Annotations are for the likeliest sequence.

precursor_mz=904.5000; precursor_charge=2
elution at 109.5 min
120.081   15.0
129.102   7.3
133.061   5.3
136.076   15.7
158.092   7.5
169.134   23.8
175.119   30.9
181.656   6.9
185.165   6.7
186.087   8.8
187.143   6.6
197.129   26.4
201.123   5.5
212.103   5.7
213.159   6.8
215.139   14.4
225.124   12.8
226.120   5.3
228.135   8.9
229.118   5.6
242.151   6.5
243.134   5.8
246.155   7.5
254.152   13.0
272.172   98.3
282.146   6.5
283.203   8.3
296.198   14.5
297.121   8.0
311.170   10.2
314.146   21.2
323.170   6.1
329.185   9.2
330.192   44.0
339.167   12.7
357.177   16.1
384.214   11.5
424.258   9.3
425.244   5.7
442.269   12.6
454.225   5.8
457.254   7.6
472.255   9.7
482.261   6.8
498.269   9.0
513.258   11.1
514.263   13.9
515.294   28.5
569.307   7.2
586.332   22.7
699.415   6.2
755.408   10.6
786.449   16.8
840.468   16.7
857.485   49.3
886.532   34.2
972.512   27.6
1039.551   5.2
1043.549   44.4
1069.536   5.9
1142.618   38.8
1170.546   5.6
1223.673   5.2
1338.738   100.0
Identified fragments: 158.09 = y1-NH3, 169.13 = internal-PV-CO, 175.12 = y1, 197.13 = internal-PV, 201.12 = internal-SI, 215.14 = a2, 225.12 = b2-H2O, 226.12 = internal-APG, 228.14 = internal-LGG, 243.13 = b2, 282.15 = b3-H2O, 296.20 = internal-PVV, 329.19 = a4, 339.17 = b4-H2O, 357.18 = b4, 482.26 = internal-PVVAD, 498.27 = y5-NH3, 515.29 = y5, 569.31 = y6-NH3, 586.33 = y6, 699.42 = y7, 786.45 = y8, 857.49 = y9, 972.51 = y10, 1043.55 = y11, 1142.62 = y12, 1223.67 = y13-H2O, 1338.74 = y14
Best candidate: ELGGLPVVADASIAPGSVR
Estimated probability: 0.99
Mass error: +0.8 ppm
Matched intensity: 54%
Protein: Conserved protein (CPSA-related protein) (Rv3267, P96872)
Position in protein: 424-442
Neutral mass: 1806.985 Da

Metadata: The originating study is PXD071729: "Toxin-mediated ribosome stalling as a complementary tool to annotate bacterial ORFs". Organism: Mycobacterium tuberculosis H37Rv. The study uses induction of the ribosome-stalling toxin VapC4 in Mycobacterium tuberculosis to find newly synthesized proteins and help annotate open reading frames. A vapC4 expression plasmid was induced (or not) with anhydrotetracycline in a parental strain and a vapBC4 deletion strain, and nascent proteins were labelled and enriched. The proteins underwent trypsin digestion. Source instrument: Orbitrap Eclipse.